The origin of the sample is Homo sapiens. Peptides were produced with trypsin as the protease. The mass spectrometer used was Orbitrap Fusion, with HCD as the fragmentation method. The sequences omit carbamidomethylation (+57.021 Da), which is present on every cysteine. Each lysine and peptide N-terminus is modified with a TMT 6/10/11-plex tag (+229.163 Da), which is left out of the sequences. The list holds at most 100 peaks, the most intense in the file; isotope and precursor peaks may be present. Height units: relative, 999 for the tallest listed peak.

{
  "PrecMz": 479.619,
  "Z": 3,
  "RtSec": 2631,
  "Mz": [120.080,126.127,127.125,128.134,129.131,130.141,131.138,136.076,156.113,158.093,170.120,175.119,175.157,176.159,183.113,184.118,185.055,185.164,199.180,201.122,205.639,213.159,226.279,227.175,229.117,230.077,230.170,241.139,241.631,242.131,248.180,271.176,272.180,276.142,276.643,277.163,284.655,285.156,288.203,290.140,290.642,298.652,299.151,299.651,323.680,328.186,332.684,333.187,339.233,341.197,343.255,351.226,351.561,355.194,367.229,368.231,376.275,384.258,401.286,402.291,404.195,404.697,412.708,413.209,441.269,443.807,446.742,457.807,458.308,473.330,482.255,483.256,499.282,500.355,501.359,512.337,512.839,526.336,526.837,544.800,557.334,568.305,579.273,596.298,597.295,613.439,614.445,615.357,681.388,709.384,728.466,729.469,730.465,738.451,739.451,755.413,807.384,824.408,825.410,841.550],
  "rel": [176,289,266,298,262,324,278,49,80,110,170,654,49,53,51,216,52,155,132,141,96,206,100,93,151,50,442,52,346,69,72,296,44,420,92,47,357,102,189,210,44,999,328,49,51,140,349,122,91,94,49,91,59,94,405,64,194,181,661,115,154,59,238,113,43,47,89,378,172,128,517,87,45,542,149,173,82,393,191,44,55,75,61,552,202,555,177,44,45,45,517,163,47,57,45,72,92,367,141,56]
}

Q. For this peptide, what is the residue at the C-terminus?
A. Arginine, written R.

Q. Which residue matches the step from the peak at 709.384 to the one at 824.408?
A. The spacing of 115.024 matches aspartate (D), whose residue mass is 115.027.

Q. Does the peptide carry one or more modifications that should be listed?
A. Yes, record deamidation on N2.

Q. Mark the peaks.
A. 175.12 = y1 +R; 288.20 = y2 +I; 401.29 = y3 +I; 500.36 = y4 +V; 613.44 = y5 +L; 728.47 = y6 +D; 841.55 = y7 +L; 367.23 = b1 +H; 184.12 = b1^2; 482.26 = b2 +N(deam); 241.63 = b2^2; 596.30 = b3 +N; 298.65 = b3^2; 709.38 = b4 +L; 355.19 = b4^2; 824.41 = b5 +D; 412.71 = b5^2; 158.09 = y1-NH3; 271.18 = y2-NH3; 384.26 = y3-NH3; 579.27 = b3-NH3; 290.14 = b3-NH3^2; 807.38 = b5-NH3; 404.20 = b5-NH3^2; 339.23 = a1; 568.31 = a3; 681.39 = a4; 185.16 = LV-CO internal; 199.18 = II-CO internal; 201.12 = LD-CO internal; 213.16 = LV internal; 227.18 = II internal; 229.12 = LD internal; 230.08 = N(deam)N internal; 328.19 = DLV internal; 441.27 = LDLV internal; 230.17 = whole tag; 126.13 = reporter ion; 127.13 = reporter ion; 128.13 = reporter ion; 129.13 = reporter ion; 130.14 = reporter ion; 131.14 = reporter ion; 242.13 = b2^2 iso1; 272.18 = y2-NH3 iso1; 290.64 = b3-NH3^2 iso1; 299.15 = b3^2 iso1; 299.65 = b3^2 iso2; 368.23 = b1 iso1; 402.29 = y3 iso1; 404.70 = b5-NH3^2 iso1; 413.21 = b5^2 iso1; 483.26 = b2 iso1; 501.36 = y4 iso1; 614.45 = y5 iso1; 729.47 = y6 iso1; 825.41 = b5 iso1

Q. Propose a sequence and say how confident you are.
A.
1. HN(deam)NLDLVIIR: 98%

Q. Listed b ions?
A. b1, b2, b3, b4 and b5.

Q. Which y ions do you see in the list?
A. y1, y2, y3, y4, y5, y6 and y7.

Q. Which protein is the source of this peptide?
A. Isocitrate dehydrogenase [NAD] subunit beta, mitochondrial (IDH3B, O43837), residues 155 to 164.